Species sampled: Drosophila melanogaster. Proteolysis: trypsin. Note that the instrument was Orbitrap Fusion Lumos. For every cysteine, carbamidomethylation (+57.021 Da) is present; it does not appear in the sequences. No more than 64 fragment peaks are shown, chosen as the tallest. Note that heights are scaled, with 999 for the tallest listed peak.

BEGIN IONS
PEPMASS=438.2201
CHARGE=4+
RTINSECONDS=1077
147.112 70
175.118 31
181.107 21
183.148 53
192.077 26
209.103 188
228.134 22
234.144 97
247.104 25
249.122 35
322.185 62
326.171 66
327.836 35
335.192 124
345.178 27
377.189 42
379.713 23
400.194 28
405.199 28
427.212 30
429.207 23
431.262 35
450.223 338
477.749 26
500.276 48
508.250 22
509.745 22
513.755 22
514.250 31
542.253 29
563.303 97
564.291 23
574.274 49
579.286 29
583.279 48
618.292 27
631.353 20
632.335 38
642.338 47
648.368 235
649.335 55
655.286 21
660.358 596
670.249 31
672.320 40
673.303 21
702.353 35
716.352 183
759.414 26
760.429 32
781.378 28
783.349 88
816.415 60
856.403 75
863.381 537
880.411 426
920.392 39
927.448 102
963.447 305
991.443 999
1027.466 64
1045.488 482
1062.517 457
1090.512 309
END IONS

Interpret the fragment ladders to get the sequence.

The precursor appears at m/z 438.2201 with charge 4+; its neutral mass is 1748.851 Da.

The y series is read from the C-terminus and starts from water plus a proton (19.018):
y1 147.112: +128.094 = K
y2 234.144: +87.032 = S
y3 335.192: +101.048 = T
y4 450.223: +115.031 = D
y5 563.303: +113.080 = L/I
y6 660.358: +97.055 = P
y7 759.414: +99.056 = V
From the final y ion to the full peptide (MH+): 990.44 = a gap of unknown composition

b series from the N-terminal end, starting value H+ (1.007):
b2 209.103: +208.096 = a gap (could be A + H, in either order)
b3 322.185: +113.082 = L/I
b5 579.286: +257.101 = a gap (could be A + W, or C(+57.02) + P, or E + Q, in either order)
b6 716.352: +137.066 = H
b7 863.381: +147.029 = M(+15.99)
b8 991.443: +128.062 = Q
b9 1090.512: +99.069 = V

Result: [208.096]L[257.101]HM[+15.9949]QVPLDTSK, incomplete where a mass is shown. L = Leu or Ile.

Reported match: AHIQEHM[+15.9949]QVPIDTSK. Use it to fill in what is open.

- AH: calculated 208.096, observed 208.096
- QE: calculated 257.101, observed 257.101
The whole peptide comes to 1748.852 Da, against 1748.851 measured.

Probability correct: 99%
What each peak is:
  147.11 y1
  181.11 a2
  209.10 b2
  228.13 int QV
  234.14 y2
  322.19 b3
  326.17 int PID
  335.19 y3
  450.22 y4
  508.25 int HIQE
  514.25 int PIDTS
  563.30 y5
  579.29 b5
  642.34 y6-H2O
  660.36 y6
  716.35 b6
  759.41 y7
  863.38 b7
  927.45 b8-CH4SO
  963.45 a8
  991.44 b8
  1062.52 a9
  1090.51 b9